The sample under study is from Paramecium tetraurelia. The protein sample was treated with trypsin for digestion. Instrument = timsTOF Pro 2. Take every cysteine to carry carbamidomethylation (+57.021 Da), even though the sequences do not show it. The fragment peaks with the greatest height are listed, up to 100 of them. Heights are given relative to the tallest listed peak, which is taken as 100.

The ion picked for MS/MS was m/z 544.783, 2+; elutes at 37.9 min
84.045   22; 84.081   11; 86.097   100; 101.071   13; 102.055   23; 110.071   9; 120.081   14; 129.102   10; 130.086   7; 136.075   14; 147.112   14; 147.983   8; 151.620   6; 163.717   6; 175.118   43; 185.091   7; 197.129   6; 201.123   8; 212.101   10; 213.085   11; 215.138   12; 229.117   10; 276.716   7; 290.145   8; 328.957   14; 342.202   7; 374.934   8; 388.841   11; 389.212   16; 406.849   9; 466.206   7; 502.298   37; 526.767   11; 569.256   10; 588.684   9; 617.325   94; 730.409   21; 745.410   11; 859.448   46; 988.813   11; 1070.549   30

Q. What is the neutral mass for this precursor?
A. The calculation (m/z − 1.00728) × 2 returns 1087.551 Da.

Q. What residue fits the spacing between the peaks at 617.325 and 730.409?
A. Spacing 113.084 -> leucine or isoleucine (L/I), residue mass 113.084.

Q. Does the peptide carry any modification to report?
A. The answer is no.

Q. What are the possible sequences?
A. QTEIDIVDR (confidence 0.99)

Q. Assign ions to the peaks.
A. 86.097 [L/I immonium], 617.325 [y(5)], 859.448 [y(7)], 175.118 [y(1)], 502.298 [y(4)], 102.055 [E immonium], 84.045 [E-18 immonium], 730.409 [y(6)], 389.212 [y(3)], 101.071 [a(1)], 213.085 [b(2)-17], 569.256 [b(5)-18], 229.117 [internal-ID], 212.101 [b(2)-18], 201.123 [internal-ID-28], 290.145 [y(2)], 342.202 [internal-IDI]

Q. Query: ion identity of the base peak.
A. At m/z 86.097: L/I immonium, corresponding to the immonium ion of leucine or isoleucine.

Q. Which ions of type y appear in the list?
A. y1, y2, y3, y4, y5, y6 and y7.

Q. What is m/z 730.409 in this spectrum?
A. At m/z 730.409 the ion is y(6), which denotes the last 6 residues (IDIVDR), charge 1+.